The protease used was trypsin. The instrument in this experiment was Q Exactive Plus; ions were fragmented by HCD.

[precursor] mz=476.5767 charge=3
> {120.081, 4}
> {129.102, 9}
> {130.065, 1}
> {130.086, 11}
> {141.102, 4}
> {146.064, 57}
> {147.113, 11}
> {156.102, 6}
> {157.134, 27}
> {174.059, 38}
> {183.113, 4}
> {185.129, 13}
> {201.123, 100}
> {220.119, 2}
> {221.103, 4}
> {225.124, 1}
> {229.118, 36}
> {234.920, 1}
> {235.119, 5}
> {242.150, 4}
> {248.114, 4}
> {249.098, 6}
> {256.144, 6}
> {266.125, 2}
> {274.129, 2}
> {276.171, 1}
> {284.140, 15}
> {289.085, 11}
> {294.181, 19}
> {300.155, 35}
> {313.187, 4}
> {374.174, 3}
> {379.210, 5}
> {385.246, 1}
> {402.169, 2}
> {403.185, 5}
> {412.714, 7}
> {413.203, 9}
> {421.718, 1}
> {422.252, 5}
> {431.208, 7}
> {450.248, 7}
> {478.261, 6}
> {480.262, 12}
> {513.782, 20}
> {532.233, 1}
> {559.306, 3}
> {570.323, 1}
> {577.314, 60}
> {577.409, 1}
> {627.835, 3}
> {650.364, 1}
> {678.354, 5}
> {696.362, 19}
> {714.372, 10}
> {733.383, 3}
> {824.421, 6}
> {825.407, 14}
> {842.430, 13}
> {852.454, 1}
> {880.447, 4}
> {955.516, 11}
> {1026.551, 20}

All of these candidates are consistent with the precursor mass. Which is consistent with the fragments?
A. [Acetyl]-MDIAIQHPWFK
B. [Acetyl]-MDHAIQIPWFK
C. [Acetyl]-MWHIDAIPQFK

Final answer: A, [Acetyl]-MDIAIQHPWFK.

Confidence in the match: firm
Fragment matches:
201.123: int DI-28
577.314: y4
146.064: a1
174.059: b1
229.118: int DI
300.155: int DIA
157.134: int IA-28
1026.551: y8
513.782: y8^2+
294.181: y2
284.140: int PW
825.407: y6-17
842.430: y6
185.129: int IA
480.262: y3
147.113: y1
955.516: y7
130.086: y1-17
289.085: b2
714.372: y5
129.102: y1-18
413.203: y6-17^2+
431.208: int PWF
450.248: int AIQH
478.261: y7^2+
256.144: int PW-28
235.119: int HP
379.210: int IQH
313.187: int AIQ
120.081: Imm-F
242.150: int IQ
627.835: y10^2+
374.174: a3
559.306: y4-18
402.169: b3
266.125: int QH
276.171: y2-18
421.718: y6^2+
570.323: y9^2+